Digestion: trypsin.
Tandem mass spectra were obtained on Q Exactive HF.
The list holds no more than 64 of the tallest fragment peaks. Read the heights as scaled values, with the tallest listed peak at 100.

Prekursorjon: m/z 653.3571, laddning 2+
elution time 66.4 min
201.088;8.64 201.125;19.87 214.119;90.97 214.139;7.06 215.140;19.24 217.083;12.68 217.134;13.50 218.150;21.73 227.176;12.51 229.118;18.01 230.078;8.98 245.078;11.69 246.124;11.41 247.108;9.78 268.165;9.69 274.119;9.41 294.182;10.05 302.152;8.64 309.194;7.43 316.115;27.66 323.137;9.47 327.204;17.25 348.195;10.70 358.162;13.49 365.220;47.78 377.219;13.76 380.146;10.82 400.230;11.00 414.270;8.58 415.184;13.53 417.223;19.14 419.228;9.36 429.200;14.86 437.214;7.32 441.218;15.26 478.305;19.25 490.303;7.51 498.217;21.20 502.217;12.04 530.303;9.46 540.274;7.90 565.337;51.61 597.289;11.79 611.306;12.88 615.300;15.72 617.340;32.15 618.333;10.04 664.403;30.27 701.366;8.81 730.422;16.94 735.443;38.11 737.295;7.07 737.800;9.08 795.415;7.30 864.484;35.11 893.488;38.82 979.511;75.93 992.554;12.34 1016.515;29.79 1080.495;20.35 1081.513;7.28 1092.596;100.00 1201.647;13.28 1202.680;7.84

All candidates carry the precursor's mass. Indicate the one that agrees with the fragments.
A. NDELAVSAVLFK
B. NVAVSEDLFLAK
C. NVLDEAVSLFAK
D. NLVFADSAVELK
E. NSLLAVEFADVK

Final answer: C, NVLDEAVSLFAK.

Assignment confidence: almost certain
Peak assignments: y2 (218.150), y3 (365.220), y4 (478.305), y5 (565.337), y6 (664.403), y7 (735.443), y8 (864.484), y9 (979.511), y10 (1092.596), b2 (214.119), b3 (327.204), y2-NH3 (201.125), y3-NH3 (348.195), b3-H2O (309.194), int. EA (201.088), int. DE-CO (217.083), int. LD (229.118), int. DE (245.078), int. DEA (316.115), int. LDE (358.162), int. DEAV (415.184), int. SLFA (419.228), int. LDEA (429.200)
Looks chimeric with: ELSPVAEQLVYLSLGNAR, 3+, precursor 653.69. Ions: y4 (417.223), y5 (530.303), y6 (617.340), y7 (730.422), y8 (893.488), y9 (992.554)